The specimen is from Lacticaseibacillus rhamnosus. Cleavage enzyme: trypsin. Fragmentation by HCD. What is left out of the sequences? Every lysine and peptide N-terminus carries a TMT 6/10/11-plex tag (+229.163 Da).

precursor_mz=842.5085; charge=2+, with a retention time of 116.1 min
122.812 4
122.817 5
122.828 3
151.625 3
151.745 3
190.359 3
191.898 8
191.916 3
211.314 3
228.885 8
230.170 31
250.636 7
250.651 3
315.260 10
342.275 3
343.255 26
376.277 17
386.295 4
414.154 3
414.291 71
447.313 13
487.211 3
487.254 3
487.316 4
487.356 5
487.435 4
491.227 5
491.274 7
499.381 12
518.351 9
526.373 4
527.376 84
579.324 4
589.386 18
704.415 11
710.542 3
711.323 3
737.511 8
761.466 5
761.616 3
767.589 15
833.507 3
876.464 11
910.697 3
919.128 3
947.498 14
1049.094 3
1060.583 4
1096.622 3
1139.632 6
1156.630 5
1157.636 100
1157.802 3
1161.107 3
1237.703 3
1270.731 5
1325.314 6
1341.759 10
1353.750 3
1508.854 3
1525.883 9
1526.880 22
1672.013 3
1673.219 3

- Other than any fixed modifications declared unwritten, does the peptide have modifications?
  No modification to report.

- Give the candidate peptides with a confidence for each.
  IAIPIAGDDAAAK
Certainty: 99%
Runners-up: -

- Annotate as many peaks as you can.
  - 376.277: y1
- 447.313: y2
- 518.351: y3
- 589.386: y4
- 704.415: y5
- 876.464: y7
- 947.498: y8
- 1060.583: y9
- 1157.636: y10
- 579.324: y10(2+)
- 1270.731: y11
- 1341.759: y12
- 343.255: b1
- 414.291: b2
- 527.376: b3
- 737.511: b5
- 1237.703: b11
- 1139.632: y10-H2O
- 315.260: a1
- 386.295: a2
- 499.381: a3
- 833.507: parent-H2O(2+)
- 230.170: cleaved tag

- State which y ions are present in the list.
  y1, y2, y3, y4, y5, y7, y8, y9, y10, y11 and y12.

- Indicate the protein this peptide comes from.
  NAD(P)-binding domain-containing protein (E6L36_13755, A0A508YQW4), residues 146 to 158.

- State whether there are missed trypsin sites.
  None.